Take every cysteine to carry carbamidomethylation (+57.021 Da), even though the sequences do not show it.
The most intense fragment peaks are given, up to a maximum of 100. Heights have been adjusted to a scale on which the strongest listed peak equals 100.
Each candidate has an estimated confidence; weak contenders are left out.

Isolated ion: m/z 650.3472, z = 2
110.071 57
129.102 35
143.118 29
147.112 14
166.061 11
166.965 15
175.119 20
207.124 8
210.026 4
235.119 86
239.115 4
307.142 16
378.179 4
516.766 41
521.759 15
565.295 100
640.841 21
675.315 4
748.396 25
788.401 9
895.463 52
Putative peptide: GIPHFAVSIACK (high, 99%)
Theoretical neutral mass: 1298.6805 Da
Precursor error: -0.5 ppm
Bond coverage: 7 of 11
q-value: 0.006
Protein's organism: Pseudomonas putida
Observed mass: 1298.680 Da
Residues whose order the peaks leave open: G1-I2, A6-I9
Matched peaks: 147.11 -> y1 +K, 307.14 -> y2 +C, 378.18 -> y3 +A, 748.40 -> y7, 895.46 -> y8 +F, 516.77 -> y9 2+ +H, 565.30 -> y10 2+ +P, 129.10 -> y1-H2O, 143.12 -> a2, 207.12 -> internal PH-CO, 235.12 -> internal PH, 110.07 -> immonium H

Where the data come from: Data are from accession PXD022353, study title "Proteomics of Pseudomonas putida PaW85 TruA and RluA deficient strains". The sample was obtained from Pseudomonas putida KT2440. Cells grown in M9 glucose + casamino acids to mid-log (OD580 ~1.0); whole-cell proteome trypsin digested; label-free LC-MS/MS on Agilent 1200 nanoLC with LTQ Orbitrap XL; MaxQuant/Perseus quantification. The sample: strain: PaW85 (KT2440 isogenic); material: whole cells; genotype: truA deletion; medium: M9 glucose + casamino acids; time: mid-log phase. The sample was digested using trypsin. Data were collected on LTQ Orbitrap XL.